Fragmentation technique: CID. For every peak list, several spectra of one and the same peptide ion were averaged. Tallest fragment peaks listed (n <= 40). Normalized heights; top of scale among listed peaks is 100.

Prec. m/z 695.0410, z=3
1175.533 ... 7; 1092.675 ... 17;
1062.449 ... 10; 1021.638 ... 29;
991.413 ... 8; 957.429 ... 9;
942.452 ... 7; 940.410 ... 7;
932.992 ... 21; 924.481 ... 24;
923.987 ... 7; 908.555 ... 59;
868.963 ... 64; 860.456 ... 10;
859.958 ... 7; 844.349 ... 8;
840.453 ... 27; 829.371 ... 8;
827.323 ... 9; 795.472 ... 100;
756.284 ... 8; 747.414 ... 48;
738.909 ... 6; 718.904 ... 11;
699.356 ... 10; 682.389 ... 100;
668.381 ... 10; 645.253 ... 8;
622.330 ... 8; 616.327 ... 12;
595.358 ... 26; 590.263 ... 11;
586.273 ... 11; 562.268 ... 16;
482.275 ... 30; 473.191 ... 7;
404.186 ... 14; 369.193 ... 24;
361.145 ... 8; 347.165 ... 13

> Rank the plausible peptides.
#1 AFQGWGTNEALIISILGHR [99%]

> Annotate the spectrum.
{"y3+ +GHR": 369.193, "y4+ +L": 482.275, "y5+ +I": 595.358, "y6+ +S": 682.389, "y7+ +I": 795.472, "y8+ +I": 908.555, "y9+ +L": 1021.638, "y10+ +A": 1092.675, "y12++ +NE": 668.381, "y13++ +T": 718.904, "y14++ +G": 747.414, "y15++ +W": 840.453, "y16++ +G": 868.963, "y17++ +Q": 932.992, "y17+++": 622.330, "b3+ +AFQ": 347.165, "b4+ +G": 404.186, "b5+ +W": 590.263, "b9+": 991.413, "b10+ +A": 1062.449, "b11+ +L": 1175.533, "y16-H2O++": 859.958, "y16-NH3++": 860.456, "y17-H2O++": 923.987, "y17-NH3++": 924.481, "a5+": 562.268}